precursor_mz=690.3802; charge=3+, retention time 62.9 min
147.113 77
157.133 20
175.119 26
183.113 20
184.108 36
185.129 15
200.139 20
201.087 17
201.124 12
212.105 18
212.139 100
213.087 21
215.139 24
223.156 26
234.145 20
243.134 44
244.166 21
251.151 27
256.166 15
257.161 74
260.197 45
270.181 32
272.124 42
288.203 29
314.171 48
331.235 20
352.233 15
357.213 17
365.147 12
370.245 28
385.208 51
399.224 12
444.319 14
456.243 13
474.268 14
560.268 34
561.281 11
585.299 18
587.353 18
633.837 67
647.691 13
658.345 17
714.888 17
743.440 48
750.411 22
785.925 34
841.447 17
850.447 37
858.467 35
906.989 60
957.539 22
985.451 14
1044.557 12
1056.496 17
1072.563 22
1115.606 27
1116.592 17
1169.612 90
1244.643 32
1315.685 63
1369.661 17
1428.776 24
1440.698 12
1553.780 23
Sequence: [+57.0215]-AKLEAAIAEAEERGELALK
Reliability: medium
Lower-ranked matches: AK[+57.0215]LEAAIAEAEERGELALK, very low
Neutral mass: 2068.119 Da
Assignments under the best match: y1 147.113; b2 257.161; y12 1315.685; y17++ 906.989; int LEAA 385.208; int LEA 314.171; y2 260.197; int EAA 272.124; y16++ 850.447; y15++ 785.925; y11 1244.643; b3 370.245; y10 1115.606; y13 1428.776; y14++ 750.411; y3 331.235; y13++ 714.888; y16-H2O++ 841.447; y12++ 658.345; b3-H2O 352.233; int AAI 256.166; y4 444.319; y18+++ 647.691

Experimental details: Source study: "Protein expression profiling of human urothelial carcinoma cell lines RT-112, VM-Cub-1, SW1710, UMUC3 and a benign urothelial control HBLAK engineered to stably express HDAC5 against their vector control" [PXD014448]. Organism(s): Homo sapiens. The digestion used trypsin. For these measurements the instrument was Q Exactive and fragmentation was done by HCD.